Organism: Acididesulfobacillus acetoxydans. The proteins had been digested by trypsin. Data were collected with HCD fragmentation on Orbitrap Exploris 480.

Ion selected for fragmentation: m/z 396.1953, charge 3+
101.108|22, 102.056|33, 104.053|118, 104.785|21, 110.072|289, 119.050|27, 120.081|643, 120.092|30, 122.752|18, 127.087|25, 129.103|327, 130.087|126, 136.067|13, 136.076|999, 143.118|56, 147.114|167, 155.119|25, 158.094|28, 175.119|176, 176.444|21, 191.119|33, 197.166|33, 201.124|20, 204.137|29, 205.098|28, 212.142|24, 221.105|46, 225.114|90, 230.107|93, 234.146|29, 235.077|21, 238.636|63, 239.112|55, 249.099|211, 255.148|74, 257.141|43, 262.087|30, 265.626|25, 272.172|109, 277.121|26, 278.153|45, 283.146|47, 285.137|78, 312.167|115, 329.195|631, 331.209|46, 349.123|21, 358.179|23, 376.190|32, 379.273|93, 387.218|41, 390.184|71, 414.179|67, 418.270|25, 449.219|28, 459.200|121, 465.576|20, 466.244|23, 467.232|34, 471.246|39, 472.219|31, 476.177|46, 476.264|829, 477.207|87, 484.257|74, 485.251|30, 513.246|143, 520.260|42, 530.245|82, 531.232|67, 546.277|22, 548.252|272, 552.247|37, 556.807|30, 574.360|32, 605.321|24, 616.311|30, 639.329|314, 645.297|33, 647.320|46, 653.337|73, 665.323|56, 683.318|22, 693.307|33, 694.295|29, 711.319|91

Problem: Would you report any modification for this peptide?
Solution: Yes. Modification(s): oxidation on M3.

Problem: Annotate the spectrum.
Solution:
y1	175.119
y2	272.172
y3	329.195
y4	476.264
y4++	238.636
y5	639.329
b3	390.184
b4	477.207
b4++	239.112
b5	548.252
b6	711.319
y1-NH3	158.094
y2-NH3	255.148
y3-NH3	312.167
b4-H2O	459.200
b4-H2O++	230.107
b5-CH4SO	484.257
b5-H2O	530.245
b5-NH3	531.232
b5-H2O++	265.626
b6-CH4SO	647.320
b6-H2O	693.307
b6-NH3	694.295
a1	101.108
a4	449.219
a5	520.260
a6	683.318
internal-FG	205.098
internal-M(+15.99)S	235.077
internal-NM(+15.99)	262.087
imm(M)	104.053
imm(F)	120.081
imm(Y)	136.076

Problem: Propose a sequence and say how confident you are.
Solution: KNM(+15.99)SAYFGPR
Match confidence: confident, 99%
Competing matches: nothing close

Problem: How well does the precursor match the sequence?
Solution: Computed m/z 396.1940, giving +3.4 ppm error.

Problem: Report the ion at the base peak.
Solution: m/z 136.076 is due to imm(Y), that is, the immonium ion of tyrosine.

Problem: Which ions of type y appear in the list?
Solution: y1, y2, y3, y4 and y5.